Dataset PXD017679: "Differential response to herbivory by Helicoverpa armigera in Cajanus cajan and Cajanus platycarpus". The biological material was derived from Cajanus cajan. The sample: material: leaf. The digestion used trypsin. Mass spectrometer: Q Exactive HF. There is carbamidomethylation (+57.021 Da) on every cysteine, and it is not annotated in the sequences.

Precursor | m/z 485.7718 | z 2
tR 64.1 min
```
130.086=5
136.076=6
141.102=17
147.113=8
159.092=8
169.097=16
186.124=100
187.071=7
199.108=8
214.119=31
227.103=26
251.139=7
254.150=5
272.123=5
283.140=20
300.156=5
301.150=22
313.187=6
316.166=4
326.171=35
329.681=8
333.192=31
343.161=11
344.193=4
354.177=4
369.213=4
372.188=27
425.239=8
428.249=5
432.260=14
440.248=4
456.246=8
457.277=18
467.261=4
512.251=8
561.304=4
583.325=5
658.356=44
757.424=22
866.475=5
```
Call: NVVPEVWK, probability 99%
Share of listed intensity explained: 64%
Backbone bonds with an ion: 6 of 7
Neutral mass: 969.529 Da
Residues whose order the peaks leave open: N1-V2
Fragment ions:
```
130.086=5 y1-NH3
136.076=6 ?
141.102=17 ?
147.113=8 y1
159.092=8 imm W
169.097=16 ?
186.124=100 a2
187.071=7 ?
199.108=8 internal PE-CO
214.119=31 b2
227.103=26 internal PE
251.139=7 ?
254.150=5 ?
272.123=5 ?
283.140=20 ?
300.156=5 ?
301.150=22 ?
313.187=6 b3
316.166=4 y2-NH3
326.171=35 internal VPE
329.681=8 y5++
333.192=31 y2
343.161=11 ?
344.193=4 ?
354.177=4 ?
369.213=4 ?
372.188=27 ?
425.239=8 internal VVPE
428.249=5 ?
432.260=14 y3
440.248=4 ?
456.246=8 ?
457.277=18 ?
467.261=4 ?
512.251=8 internal PEVW
561.304=4 y4
583.325=5 ?
658.356=44 y5
757.424=22 y6
866.475=5 ?
```